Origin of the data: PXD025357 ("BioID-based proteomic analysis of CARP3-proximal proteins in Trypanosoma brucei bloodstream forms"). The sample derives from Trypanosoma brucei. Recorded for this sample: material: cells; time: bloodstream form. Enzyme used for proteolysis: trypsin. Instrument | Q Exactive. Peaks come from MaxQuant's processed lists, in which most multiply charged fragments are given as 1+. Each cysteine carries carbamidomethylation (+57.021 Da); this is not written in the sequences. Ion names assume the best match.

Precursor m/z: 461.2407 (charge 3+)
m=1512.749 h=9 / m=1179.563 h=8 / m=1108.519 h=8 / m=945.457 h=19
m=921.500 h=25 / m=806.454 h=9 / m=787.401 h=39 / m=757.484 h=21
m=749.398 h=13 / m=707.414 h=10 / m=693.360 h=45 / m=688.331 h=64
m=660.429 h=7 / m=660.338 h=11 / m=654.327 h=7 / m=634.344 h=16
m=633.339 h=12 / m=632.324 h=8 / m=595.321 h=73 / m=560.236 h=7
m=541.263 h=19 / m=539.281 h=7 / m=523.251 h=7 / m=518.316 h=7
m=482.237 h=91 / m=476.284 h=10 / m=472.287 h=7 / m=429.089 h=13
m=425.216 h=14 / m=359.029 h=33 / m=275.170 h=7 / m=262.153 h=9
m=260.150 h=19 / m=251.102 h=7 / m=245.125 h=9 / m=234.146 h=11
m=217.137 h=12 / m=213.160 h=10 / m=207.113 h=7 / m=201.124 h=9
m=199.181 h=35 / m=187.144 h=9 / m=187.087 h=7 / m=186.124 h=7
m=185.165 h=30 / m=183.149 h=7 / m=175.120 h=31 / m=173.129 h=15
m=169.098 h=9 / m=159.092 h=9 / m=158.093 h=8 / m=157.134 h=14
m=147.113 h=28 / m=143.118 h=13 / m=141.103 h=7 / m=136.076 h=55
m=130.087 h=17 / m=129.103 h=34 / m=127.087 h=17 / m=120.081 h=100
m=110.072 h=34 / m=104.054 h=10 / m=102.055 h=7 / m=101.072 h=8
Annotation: 175.120 y1 +R, 262.153 y2 +S, 425.216 y3 +Y, 482.237 y4 +G, 595.321 y5 +L, 541.263 b5, 688.331 b6 +F, 787.401 b7 +V, 158.093 y1-NH3, 245.125 y2-NH3, 523.251 b5-H2O, 660.338 a6, 141.103 int PA-CO, 169.098 int PA, 185.165 int VL-CO, 213.160 int VL, 251.102 int YS, 560.236 int PAEDF, 102.055 imm E, 120.081 imm F, 136.076 imm Y
Possible sequences: {"KPAEDFVLGYSR": "99%"}
Molecular formula: C63H96N16O19; Matched intensity: 49%; Neutral mass: 1380.700 Da; Residues the ladder does not order: K1-D5